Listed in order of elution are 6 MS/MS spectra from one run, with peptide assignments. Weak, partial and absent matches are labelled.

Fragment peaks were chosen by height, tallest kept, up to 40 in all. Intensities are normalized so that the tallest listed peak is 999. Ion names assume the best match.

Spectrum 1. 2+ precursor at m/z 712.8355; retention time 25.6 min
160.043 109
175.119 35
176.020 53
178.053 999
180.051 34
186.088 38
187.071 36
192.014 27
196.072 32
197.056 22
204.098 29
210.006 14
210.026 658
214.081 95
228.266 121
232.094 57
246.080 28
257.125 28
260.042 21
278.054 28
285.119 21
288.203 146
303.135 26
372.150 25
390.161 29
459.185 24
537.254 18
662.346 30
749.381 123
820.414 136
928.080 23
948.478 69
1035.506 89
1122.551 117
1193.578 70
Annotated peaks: 175.119 [y1] | 204.098 [a2] | 214.081 [b2-18] | 232.094 [b2] | 285.119 [b3-18] | 288.203 [y2] | 303.135 [b3] | 372.150 [b4-18] | 390.161 [b4] | 459.185 [b5-18] | 662.346 [y6] | 749.381 [y7] | 820.414 [y8] | 948.478 [y9] | 1035.506 [y10] | 1122.551 [y11] | 1193.578 [y12]
Top candidate: [Carbamidomethyl]-SSASSQASASTDIR [70%]

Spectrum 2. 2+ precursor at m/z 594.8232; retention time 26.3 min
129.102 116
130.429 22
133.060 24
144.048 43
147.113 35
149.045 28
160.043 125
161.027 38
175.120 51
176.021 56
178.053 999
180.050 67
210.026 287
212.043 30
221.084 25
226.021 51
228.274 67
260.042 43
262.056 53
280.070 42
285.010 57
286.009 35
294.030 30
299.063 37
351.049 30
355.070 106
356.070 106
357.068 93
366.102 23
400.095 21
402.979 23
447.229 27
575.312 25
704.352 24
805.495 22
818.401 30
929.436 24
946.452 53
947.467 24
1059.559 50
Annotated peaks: 175.120 [y1] | 575.312 [y5] | 704.352 [y6] | 818.401 [y7] | 929.436 [y8-17] | 946.452 [y8] | 1059.559 [y9]
Top candidate: KLQNEADTLR at M+1 [90%]

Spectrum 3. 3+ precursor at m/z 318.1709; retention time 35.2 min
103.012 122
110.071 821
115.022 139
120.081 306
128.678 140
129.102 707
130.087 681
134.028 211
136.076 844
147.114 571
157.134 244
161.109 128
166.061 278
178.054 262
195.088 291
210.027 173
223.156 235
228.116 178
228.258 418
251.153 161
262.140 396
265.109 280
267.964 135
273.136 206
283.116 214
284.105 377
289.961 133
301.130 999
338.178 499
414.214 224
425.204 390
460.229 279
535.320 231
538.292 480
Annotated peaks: 110.071 [Imm-H] | 129.102 [y1-18] | 130.087 [y1-17] | 136.076 [Imm-Y] | 147.114 [y1] | 223.156 [int(HI-28)] | 251.153 [int(HI)] | 262.140 [y2] | 273.136 [int(YH-28)] | 301.130 [int(YH)] | 338.178 [y5^2] | 414.214 [b3] | 425.204 [y3] | 538.292 [y4]
Top candidate: IYHIYDK at M+1 [99%]

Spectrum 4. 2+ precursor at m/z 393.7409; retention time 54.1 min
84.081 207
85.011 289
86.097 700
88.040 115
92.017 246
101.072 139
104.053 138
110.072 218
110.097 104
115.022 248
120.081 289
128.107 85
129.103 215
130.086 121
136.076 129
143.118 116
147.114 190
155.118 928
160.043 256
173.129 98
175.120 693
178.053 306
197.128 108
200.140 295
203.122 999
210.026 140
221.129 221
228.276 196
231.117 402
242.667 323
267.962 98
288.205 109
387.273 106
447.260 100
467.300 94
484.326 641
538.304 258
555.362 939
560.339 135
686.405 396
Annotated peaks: 86.097 [Imm-L/I] | 104.053 [Imm-M] | 175.120 [y1] | 197.128 [int(PV)] | 203.122 [a2] | 231.117 [b2] | 242.667 [y4^2] | 288.205 [y2] | 387.273 [y3] | 467.300 [y4-17] | 484.326 [y4] | 555.362 [y5] | 686.405 [y6]
Top candidate: VMAPVLR at M+1 [99%]

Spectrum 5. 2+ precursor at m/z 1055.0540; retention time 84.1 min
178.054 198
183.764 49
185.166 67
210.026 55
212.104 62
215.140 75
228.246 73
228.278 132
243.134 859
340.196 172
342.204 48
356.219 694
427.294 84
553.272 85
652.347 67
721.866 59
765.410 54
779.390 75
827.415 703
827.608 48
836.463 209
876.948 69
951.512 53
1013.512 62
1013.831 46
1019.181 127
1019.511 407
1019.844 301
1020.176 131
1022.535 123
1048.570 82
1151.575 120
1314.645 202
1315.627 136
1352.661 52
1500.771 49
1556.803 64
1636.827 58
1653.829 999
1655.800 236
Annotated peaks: 212.104 [int(PGG)] | 215.140 [a2] | 243.134 [b2] | 340.196 [int(PGGK)] | 342.204 [int(ELV)] | 356.219 [b3] | 553.272 [y4] | 652.347 [y5] | 721.866 [y12^2] | 827.415 [y15^2] | 836.463 [y7] | 876.948 [y16^2] | 1022.535 [y9] | 1151.575 [y10] | 1314.645 [y11] | 1653.829 [y15]
Top candidate: LELVPGGKYEADALVTYNR at M+1 [99%]

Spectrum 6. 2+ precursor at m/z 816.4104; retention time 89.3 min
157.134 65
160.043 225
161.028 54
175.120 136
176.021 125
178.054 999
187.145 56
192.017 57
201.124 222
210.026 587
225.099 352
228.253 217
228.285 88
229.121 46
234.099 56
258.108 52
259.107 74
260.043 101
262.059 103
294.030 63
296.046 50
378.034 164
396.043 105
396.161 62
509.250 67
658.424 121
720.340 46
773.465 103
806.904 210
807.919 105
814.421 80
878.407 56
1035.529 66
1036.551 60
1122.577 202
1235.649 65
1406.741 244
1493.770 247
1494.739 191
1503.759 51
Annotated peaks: 175.120 [y1] | 225.099 [b2] | 259.107 [int(SGN)] | 396.161 [b4] | 509.250 [b5] | 658.424 [y6] | 720.340 [b14-17^2] | 773.465 [y7] | 806.904 [p-18^2] | 1035.529 [y9] | 1122.577 [y10] | 1235.649 [y11] | 1406.741 [y13] | 1493.770 [y14]
Top candidate: HSGNLSFDDIVSIAR at M+1 [90%]

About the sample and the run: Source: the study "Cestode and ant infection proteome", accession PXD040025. The sample was taken from Temnothorax nylanderi. Digestion was done with trypsin. Peptides were fragmented with HCD and the spectra were recorded on Q Exactive HF.